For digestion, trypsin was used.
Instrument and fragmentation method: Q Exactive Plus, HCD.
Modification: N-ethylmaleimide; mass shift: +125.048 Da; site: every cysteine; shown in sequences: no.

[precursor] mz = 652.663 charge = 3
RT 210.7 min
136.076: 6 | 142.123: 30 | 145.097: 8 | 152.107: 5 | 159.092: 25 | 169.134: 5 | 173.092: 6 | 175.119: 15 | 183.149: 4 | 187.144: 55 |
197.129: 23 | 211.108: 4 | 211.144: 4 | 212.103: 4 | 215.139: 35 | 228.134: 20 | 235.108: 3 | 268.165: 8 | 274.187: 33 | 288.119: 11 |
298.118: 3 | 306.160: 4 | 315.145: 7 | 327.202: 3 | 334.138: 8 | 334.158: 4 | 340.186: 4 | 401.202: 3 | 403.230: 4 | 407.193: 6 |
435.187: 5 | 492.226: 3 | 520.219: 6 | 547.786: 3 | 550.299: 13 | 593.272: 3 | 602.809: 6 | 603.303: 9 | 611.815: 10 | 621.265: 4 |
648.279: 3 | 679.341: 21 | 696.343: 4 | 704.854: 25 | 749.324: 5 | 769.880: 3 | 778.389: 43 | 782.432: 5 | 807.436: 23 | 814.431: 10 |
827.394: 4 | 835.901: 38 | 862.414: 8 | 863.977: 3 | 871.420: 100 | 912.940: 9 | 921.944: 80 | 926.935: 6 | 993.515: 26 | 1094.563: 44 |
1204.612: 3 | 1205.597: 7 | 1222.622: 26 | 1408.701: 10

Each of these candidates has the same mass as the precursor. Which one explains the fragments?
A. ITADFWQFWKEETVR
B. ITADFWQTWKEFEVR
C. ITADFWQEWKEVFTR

B, which is ITADFWQTWKEFEVR.

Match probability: 99%
Ion assignments:
y(1) 175.119
y(2) 274.187
y(3) 403.230
y(4) 550.299
y(5) 679.341
y(6) 807.436
y(7) 993.515
y(8) 1094.563
y(8)++ 547.786
y(9) 1222.622
y(9)++ 611.815
y(10) 1408.701
y(10)++ 704.854
y(11)++ 778.389
y(12)++ 835.901
y(13)++ 871.420
y(14)++ 921.944
b(2) 215.139
b(4) 401.202
b(7) 862.414
y(9)-H2O 1204.612
y(9)-NH3 1205.597
y(9)-H2O++ 602.809
y(9)-NH3++ 603.303
y(10)-NH3++ 696.343
y(11)-NH3++ 769.880
y(12)-NH3++ 827.394
y(14)-H2O++ 912.940
b(2)-H2O 197.129
b(3)-H2O 268.165
a(2) 187.144
int. TA-CO 145.097
int. TA 173.092
int. TAD 288.119
int. FW-CO 306.160
int. WQ 315.145
int. ADF 334.138
int. FW 334.158
int. TADF 435.187
int. ADFW 520.219
Imm-W 159.092